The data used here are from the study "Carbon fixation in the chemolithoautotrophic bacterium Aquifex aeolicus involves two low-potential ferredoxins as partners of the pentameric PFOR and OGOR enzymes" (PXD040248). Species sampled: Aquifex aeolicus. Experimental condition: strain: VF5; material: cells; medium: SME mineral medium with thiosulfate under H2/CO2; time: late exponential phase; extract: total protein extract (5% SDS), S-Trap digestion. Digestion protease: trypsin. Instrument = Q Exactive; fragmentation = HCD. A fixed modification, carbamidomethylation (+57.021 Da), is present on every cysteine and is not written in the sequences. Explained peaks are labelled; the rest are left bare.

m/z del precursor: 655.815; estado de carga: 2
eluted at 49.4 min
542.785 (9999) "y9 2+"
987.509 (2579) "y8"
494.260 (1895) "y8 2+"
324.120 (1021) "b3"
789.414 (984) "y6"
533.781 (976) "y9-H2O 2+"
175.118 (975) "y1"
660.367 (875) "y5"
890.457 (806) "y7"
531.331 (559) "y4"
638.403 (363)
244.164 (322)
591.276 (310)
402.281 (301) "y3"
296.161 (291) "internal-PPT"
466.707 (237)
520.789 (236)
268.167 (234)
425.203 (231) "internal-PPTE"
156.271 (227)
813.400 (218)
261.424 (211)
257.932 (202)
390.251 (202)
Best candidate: (pyro)-QDPPTEEEVKR
Estimated confidence: almost certain
Next best: none in contention
Mods: cyclisation to pyroglutamate on the N-terminus; Formula: C55H87N15O22; Matched intensity: 89%; Bonds covered: 8 of 10; Measured neutral mass: 1309.615 Da; Order not shown by the fragments: Q1-D2, V9-K10